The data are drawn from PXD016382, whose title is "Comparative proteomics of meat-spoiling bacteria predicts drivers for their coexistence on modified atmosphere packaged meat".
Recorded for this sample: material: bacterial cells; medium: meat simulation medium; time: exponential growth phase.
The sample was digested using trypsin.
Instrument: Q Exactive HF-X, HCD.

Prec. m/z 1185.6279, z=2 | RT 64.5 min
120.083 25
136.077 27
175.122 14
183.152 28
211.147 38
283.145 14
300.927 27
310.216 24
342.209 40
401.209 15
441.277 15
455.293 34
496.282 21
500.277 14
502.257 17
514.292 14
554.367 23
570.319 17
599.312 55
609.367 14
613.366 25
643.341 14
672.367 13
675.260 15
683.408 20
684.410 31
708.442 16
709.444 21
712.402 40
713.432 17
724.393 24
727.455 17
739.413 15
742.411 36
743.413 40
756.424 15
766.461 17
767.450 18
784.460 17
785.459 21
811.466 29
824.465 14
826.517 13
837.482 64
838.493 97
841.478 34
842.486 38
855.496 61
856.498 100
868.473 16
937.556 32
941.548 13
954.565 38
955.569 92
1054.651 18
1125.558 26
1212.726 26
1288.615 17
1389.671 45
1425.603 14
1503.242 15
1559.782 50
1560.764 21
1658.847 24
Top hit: PIVSSDIVGITYGSLFDETQTK [probable]
Mods: none
Molecular formula: C106H168N24O37
Calculated mass: 2369.2002 Da
Mass error: +17.3 ppm
Backbone bonds with an ion: 8 of 21
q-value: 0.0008
Observed mass: 2369.241 Da
Explained peaks:
| m/z | ion |
|---|---|
| 599.31 | b6 |
| 1559.78 | y14 |
| 1389.67 | y12 |
| 712.40 | b7 |
| 211.15 | b2 |
| 811.47 | b8 |
| 183.15 | a2 |
| 136.08 | Y immonium |
| 1125.56 | y10 |
| 120.08 | F immonium |
| 1658.85 | y15 |
| 310.22 | b3 |
| 1288.62 | y11 |